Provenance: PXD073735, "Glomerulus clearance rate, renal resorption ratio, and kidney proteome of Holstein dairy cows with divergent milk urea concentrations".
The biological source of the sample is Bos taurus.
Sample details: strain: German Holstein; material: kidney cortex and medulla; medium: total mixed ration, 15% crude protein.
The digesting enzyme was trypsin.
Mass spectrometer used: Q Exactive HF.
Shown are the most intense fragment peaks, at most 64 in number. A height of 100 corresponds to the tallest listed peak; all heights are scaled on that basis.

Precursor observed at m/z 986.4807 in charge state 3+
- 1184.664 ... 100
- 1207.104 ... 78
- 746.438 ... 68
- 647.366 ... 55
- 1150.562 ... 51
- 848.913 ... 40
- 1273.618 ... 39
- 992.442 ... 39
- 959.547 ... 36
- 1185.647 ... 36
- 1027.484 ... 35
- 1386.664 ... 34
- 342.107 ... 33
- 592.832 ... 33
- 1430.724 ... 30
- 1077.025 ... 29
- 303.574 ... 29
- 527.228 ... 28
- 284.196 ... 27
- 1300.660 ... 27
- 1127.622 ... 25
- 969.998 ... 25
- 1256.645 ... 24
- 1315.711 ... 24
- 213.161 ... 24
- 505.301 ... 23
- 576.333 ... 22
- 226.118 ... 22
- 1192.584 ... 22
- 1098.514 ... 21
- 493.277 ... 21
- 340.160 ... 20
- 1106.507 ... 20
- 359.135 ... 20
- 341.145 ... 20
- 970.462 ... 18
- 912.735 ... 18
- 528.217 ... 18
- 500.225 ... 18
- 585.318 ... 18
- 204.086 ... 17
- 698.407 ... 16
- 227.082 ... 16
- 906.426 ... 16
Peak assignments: internal VL (213.161), internal PQ (226.118), internal PQN (340.160), b3 (359.135), y5 (505.301), b5-18 (527.228), y6 (576.333), y12^2 (592.832), y7 (647.366), y8 (746.438), y16^2 (848.913), y10 (959.547), y18^2 (969.998), y19^2 (1027.484), y20^2 (1077.025), b19^2 (1106.507), y21^2 (1150.562), y12 (1184.664), y22^2 (1207.104), y23^2 (1256.645), y13 (1315.711), y14 (1430.724)
Peptide call: WGDSVLFVDLEHEDMPQNVVAATSGLK, probability 99%
Mods: none
Formula: C131H201N33O43S
Monoisotopic mass: 2956.4277 Da
Error: -2.5 ppm
Matched intensity: 61%
Bond coverage: 16 of 26
Organism: Bos taurus
Observed mass: 2956.420 Da
Stretches of unproven order: W1-D3, L10-E11, H12-E13, P16-Q17, N18-V19, T23-K27